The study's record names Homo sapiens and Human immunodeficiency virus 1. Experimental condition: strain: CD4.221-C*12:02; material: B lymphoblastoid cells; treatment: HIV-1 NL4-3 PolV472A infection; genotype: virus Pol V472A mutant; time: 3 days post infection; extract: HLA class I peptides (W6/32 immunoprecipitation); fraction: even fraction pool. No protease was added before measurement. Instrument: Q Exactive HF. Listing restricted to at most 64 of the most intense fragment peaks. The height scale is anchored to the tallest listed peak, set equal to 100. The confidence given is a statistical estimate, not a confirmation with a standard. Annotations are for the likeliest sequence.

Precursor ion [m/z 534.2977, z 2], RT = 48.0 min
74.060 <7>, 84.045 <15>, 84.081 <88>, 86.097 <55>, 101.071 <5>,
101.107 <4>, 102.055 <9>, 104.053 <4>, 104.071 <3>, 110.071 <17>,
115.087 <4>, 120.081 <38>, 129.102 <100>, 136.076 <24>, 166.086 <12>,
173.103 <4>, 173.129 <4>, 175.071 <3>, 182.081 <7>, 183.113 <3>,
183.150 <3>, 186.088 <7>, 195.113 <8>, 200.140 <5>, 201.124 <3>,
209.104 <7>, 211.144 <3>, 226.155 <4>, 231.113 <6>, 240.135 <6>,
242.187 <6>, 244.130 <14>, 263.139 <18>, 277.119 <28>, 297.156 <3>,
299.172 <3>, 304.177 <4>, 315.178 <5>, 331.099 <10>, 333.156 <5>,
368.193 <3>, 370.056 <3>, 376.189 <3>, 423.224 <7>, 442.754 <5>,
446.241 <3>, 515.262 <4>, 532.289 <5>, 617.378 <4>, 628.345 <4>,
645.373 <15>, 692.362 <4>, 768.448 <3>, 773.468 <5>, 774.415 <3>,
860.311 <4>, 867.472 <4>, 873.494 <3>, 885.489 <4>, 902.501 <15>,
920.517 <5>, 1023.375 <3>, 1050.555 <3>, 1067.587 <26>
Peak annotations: 166.086 -> y1 +F; 423.224 -> y3 +KE; 200.140 -> b2 +KA; 532.289 -> b5 +NAF; 645.373 -> b6 +L; 773.468 -> b7 +K; 277.119 -> y2-H2O; 183.113 -> b2-NH3; 297.156 -> b3-NH3; 368.193 -> b4-NH3; 515.262 -> b5-NH3; 628.345 -> b6-NH3; 885.489 -> b8-NH3; 442.754 -> b8-H2O^2; 101.107 -> a1; 617.378 -> a6; 1067.587 -> p; 333.156 -> internal NAF; 446.241 -> internal NAFL; 84.045 -> imm E-H2O; 84.081 -> imm K-NH3; 86.097 -> imm L/I; 102.055 -> imm E; 120.081 -> imm F
Ranking: {"KANAFLKEF": 0.99}
Modifications: none; Formula: C51H78N12O13; Matched intensity: 50%; Bonds covered: 5 of 8; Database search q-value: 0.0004; Protein: Intermembrane lipid transfer protein VPS13A (VPS13A, Q96RL7); Organism: Homo sapiens; Neutral mass: 1066.581 Da; Residues the ladder does not order: K1-A2, N3-F5